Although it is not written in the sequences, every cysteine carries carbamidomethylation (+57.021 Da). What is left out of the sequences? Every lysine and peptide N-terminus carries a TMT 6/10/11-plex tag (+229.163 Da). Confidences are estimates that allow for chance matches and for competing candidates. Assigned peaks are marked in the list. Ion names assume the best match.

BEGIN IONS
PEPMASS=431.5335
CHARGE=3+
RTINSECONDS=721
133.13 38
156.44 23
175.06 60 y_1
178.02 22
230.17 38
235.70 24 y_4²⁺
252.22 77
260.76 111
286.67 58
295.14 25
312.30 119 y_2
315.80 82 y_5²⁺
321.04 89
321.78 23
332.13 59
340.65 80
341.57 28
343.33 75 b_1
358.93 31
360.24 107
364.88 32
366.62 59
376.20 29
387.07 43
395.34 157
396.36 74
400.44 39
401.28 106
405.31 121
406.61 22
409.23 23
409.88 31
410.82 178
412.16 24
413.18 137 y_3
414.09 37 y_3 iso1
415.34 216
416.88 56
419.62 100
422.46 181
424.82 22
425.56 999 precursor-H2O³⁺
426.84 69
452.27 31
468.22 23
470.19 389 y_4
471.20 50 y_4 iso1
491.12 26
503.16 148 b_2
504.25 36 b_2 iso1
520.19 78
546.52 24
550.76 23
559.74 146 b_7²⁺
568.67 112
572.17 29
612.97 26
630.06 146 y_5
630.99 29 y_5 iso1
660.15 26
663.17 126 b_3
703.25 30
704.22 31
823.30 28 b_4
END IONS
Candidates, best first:
1. LCCCGTHR, 99%
PTMs: only the fixed ones
Elemental formula: C47[13C]4H86N17[15N]O15S3
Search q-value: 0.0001
Source protein: Cytosolic phospholipase A2 epsilon (Pla2g4e, Q50L42)
Observed mass: 1291.579 Da
Residues the ladder does not order: none

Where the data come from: The sample analysed here came from Mus musculus. Protein cleavage by trypsin. Fragmentation method: CID. Low-resolution MS/MS; allow 0.5 m/z on fragment masses.